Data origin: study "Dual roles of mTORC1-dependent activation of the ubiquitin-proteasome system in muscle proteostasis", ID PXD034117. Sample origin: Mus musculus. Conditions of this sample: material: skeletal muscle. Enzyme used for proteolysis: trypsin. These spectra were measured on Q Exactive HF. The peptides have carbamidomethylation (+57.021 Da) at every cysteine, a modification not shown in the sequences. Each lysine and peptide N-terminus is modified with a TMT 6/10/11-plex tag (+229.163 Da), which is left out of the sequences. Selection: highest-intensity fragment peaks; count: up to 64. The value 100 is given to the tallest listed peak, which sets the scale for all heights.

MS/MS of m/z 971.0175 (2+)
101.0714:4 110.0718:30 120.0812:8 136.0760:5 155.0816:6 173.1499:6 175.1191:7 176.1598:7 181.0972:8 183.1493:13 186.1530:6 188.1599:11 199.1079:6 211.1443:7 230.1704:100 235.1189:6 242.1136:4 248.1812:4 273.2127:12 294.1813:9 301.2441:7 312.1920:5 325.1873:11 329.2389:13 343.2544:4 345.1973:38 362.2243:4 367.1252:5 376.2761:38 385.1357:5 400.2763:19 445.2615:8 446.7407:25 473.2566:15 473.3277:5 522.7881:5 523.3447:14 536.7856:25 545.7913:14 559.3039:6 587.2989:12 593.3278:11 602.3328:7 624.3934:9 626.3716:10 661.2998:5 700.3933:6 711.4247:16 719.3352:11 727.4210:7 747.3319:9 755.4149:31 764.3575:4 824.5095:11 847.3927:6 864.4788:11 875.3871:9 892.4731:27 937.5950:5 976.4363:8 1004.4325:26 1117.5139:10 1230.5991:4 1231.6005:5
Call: DQNCQEILSTFK, 99%
Modifications: only the fixed ones | Elemental formula: C78[13C]8H139N19[15N]2O27S | Error: +6.5 ppm | Share of listed intensity explained: 47% | Cleavages seen: 11 of 11 | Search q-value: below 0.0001 | Source protein: ADP-ribosyl cyclase/cyclic ADP-ribose hydrolase 1 (Cd38, P56528) | Position in protein: 83-94 | Species: Mus musculus | Order not shown by the fragments: none
Fragment assignments:
101.0714 4 Imm-Q
110.0718 30 unknown
120.0812 8 Imm-F
136.0760 5 unknown
155.0816 6 unknown
173.1499 6 unknown
175.1191 7 unknown
176.1598 7 unknown
181.0972 8 unknown
183.1493 13 unknown
186.1530 6 unknown
188.1599 11 unknown
199.1079 6 unknown
211.1443 7 unknown
230.1704 100 whole tag
235.1189 6 unknown
242.1136 4 unknown
248.1812 4 unknown
273.2127 12 unknown
294.1813 9 unknown
301.2441 7 unknown
312.1920 5 unknown
325.1873 11 unknown
329.2389 13 unknown
343.2544 4 unknown
345.1973 38 b1
362.2243 4 unknown
367.1252 5 unknown
376.2761 38 y1
385.1357 5 unknown
400.2763 19 unknown
445.2615 8 a2
446.7407 25 unknown
473.2566 15 b2
473.3277 5 unknown
522.7881 5 unknown
523.3447 14 y2
536.7856 25 unknown
545.7913 14 unknown
559.3039 6 a3
587.2989 12 b3
593.3278 11 unknown
602.3328 7 unknown
624.3934 9 y3
626.3716 10 unknown
661.2998 5 unknown
700.3933 6 unknown
711.4247 16 y4
719.3352 11 a4
727.4210 7 unknown
747.3319 9 b4
755.4149 31 unknown
764.3575 4 unknown
824.5095 11 y5
847.3927 6 a5
864.4788 11 unknown
875.3871 9 b5
892.4731 27 unknown
937.5950 5 y6
976.4363 8 a6
1004.4325 26 b6
1117.5139 10 b7
1230.5991 4 b8
1231.6005 5 b8 13C